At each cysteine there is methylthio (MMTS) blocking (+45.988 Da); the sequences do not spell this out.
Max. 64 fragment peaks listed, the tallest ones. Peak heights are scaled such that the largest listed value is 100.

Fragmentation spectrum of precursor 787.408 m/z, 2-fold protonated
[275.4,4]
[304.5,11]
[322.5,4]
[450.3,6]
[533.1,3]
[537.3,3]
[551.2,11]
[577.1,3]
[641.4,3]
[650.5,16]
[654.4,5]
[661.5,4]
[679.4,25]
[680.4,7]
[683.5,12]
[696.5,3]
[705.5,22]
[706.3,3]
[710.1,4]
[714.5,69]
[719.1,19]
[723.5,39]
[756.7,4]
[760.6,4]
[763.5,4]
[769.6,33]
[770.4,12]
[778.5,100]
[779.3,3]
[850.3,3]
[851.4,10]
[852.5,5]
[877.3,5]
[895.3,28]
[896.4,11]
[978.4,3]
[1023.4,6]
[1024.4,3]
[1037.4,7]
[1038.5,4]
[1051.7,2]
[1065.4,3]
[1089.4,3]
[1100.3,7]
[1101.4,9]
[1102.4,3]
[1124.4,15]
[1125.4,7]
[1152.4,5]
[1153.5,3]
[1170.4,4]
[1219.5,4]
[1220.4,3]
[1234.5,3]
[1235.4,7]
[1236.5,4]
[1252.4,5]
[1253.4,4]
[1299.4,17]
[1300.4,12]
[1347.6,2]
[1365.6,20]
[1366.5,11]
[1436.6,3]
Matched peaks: y4+ at 551.2, y5+ +K at 679.4, y7+ +GD at 851.4, y8+ +W at 1037.4, y9+ +S at 1124.4, y10+ +Q at 1252.4, y11+ +L at 1365.6, y11++ at 683.5, y12+ +A at 1436.6, y12++ at 719.1, b5+ at 537.3, b6+ +W at 723.5, b8+ +GD at 895.3, b9+ +K at 1023.4, b10+ +F at 1170.4, b11+ +E at 1299.4, b11++ at 650.5, b12++ +K at 714.5, y4-H2O+ at 533.1, y10-H2O+ at 1234.5, y10-NH3+ at 1235.4, y11-H2O+ at 1347.6, b8-H2O+ at 877.3, b10-H2O+ at 1152.4, prec-H2O++ at 778.5, y5+ isotope at 680.4, y7+ isotope at 852.5, b8+ isotope at 896.4, b9+ isotope at 1024.4, y8+ isotope at 1038.5, y9+ isotope at 1125.4, y10-NH3+ isotope at 1236.5, y10+ isotope at 1253.4, b11+ isotope at 1300.4, y11+ isotope at 1366.5
First choice: HALQSWGDKFEKK [firm]
Elemental formula: C72H108N20O20 | Explained intensity: 74% | Cleavages seen: 11 of 12 | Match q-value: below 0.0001 | Protein match: EF-hand domain-containing protein (BEMITA_LOCUS13021, A0A9P0FA61) | Position in protein: 157-169 | Species: Bemisia tabaci

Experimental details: Sample organism: Bemisia tabaci. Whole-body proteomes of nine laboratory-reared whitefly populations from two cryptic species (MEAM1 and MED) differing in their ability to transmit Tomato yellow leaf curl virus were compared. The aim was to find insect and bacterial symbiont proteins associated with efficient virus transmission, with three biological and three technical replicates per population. Sample conditions: material: whole adult insects; medium: cotton seedlings. For digestion, trypsin was used. Instrument: LTQ Orbitrap Velos. MS2 resolution: low (0.5 m/z tolerance).